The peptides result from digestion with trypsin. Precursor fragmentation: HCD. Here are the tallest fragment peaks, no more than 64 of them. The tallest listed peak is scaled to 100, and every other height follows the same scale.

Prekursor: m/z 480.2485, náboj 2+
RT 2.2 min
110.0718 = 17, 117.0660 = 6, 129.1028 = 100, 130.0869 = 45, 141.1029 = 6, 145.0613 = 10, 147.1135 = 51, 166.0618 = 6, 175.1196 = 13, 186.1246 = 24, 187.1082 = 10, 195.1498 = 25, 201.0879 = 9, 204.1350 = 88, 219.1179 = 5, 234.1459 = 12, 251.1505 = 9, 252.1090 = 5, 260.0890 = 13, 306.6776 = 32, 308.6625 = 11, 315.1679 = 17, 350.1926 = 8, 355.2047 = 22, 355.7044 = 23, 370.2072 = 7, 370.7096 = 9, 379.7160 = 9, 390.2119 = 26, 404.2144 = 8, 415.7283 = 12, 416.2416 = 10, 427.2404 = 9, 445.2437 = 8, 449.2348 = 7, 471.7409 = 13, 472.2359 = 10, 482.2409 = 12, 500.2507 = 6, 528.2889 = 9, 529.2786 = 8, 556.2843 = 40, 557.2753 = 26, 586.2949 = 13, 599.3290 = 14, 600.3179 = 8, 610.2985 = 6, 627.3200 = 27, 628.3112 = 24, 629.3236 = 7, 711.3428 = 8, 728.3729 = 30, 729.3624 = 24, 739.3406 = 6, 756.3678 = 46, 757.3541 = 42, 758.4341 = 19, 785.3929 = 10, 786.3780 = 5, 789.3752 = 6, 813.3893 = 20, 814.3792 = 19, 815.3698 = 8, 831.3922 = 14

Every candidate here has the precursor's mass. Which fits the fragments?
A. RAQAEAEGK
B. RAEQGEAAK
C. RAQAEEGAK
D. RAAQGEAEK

A - RAQAEAEGK. How many b and y ions match? 8 for A, 2 for B, 5 for C and 3 for D.

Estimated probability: 99%
Matched peaks: 129.1028 [y1-H2O], 130.0869 [y1-NH3], 147.1135 [y1], 186.1246 [y2-H2O], 187.1082 [y2-NH3], 204.1350 [y2], 315.1679 [y3-H2O], 404.2144 [y4], 427.2404 [b4], 471.7409 [precursor-NH3 2+], 528.2889 [a5], 556.2843 [b5], 599.3290 [a6], 610.2985 [b6-NH3], 627.3200 [b6], 728.3729 [a7], 739.3406 [b7-NH3], 756.3678 [b7], 785.3929 [y8-H2O], 786.3780 [y8-NH3], 813.3893 [b8]